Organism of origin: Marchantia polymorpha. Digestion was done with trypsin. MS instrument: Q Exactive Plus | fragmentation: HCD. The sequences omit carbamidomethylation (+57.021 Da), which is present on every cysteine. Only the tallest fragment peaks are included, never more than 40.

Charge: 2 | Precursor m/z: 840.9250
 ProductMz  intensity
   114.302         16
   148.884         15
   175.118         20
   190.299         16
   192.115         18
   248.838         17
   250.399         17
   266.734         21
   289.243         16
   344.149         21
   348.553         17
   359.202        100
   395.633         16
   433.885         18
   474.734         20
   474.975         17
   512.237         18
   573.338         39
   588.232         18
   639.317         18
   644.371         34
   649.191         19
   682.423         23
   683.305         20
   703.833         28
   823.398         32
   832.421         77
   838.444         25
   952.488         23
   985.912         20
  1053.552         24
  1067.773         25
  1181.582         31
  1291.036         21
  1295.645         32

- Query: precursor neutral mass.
  Computed: 1679.835 Da. Method: (m/z − 1.00728) × 2.

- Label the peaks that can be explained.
  y3 at 359.202; prec-17(2+) at 832.421; y5 at 573.338; y6 at 644.371; y13 at 1295.645; y12 at 1181.582; y14-17(2+) at 703.833; y8 at 838.444; y10 at 1053.552; y9 at 952.488; y1 at 175.118; y13-18(2+) at 639.317

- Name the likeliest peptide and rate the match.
  SGLQNGATNGHATLPSR - very high, 99%

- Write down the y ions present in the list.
  y1, y3, y5, y6, y8, y9, y10, y12 and y13.

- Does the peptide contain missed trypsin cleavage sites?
  Zero.

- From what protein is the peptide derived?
  Uncharacterized protein (AXG93_685s1010, A0A176WGV0), residues 327 to 343.